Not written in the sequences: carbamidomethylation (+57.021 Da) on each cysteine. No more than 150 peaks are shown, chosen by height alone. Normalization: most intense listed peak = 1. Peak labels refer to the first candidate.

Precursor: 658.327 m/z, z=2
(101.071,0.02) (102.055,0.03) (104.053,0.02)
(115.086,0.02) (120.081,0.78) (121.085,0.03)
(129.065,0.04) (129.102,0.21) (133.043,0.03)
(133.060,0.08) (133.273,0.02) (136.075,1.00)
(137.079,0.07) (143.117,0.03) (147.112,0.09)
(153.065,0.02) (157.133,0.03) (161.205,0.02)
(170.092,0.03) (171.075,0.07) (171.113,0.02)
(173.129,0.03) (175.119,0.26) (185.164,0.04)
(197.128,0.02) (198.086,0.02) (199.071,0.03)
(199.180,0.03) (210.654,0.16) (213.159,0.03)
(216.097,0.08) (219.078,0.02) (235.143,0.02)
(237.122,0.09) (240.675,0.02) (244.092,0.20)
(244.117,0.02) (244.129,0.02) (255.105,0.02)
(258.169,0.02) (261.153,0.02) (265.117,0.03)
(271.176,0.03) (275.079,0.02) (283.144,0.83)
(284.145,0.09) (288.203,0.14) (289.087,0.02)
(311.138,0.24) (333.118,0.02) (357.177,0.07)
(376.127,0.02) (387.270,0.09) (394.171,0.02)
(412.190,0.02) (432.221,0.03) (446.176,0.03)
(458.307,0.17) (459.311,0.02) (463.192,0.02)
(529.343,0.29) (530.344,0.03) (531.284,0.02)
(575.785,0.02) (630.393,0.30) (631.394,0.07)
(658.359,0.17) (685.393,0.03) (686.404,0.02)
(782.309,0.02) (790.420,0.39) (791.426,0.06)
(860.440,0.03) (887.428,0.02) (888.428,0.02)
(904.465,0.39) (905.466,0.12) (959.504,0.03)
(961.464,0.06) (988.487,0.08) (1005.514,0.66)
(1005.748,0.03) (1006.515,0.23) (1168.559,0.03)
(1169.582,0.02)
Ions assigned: 120.08 [F immonium], 121.09 [F immonium isotope], 133.04 [C(cam) immonium], 136.08 [Y immonium], 137.08 [Y immonium isotope], 143.12 [AV-28 internal], 171.11 [AV internal], 175.12 [y1], 185.16 [VL-28 internal], 198.09 [TN-18 internal], 213.16 [VL internal], 216.10 [TN internal], 237.12 [YT-28 internal], 244.13 [TAA internal], 265.12 [YT internal], 271.18 [y2-17], 275.08 [NC internal], 283.14 [a2], 284.15 [a2 isotope], 288.20 [y2], 311.14 [b2], 376.13 [TNC internal], 387.27 [y3], 394.17 [b3-18], 412.19 [b3], 458.31 [y4], 459.31 [y4 isotope], 529.34 [y5], 530.34 [y5 isotope], 575.79 [y10-18(2+)], 630.39 [y6], 631.39 [y6 isotope], 790.42 [y7], 791.43 [y7 isotope], 887.43 [y8-17], 888.43 [y8-17 isotope], 904.47 [y8], 905.47 [y8 isotope], 988.49 [y9-17], 1005.51 [y9], 1006.52 [y9 isotope]
Peptide call: FYTNCTAAVLR 0.99
PTMs: only the fixed ones | Elemental formula: C58H90N16O17S | Theoretical neutral mass: 1314.6391 Da | Bond coverage: 9 of 10 | Precursor neutral mass: 1314.639 Da | Residues whose order the peaks leave open: F1-Y2

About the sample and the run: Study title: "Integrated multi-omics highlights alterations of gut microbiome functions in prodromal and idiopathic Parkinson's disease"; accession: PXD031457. The protease used was trypsin. The peptides were measured on Q Exactive HF.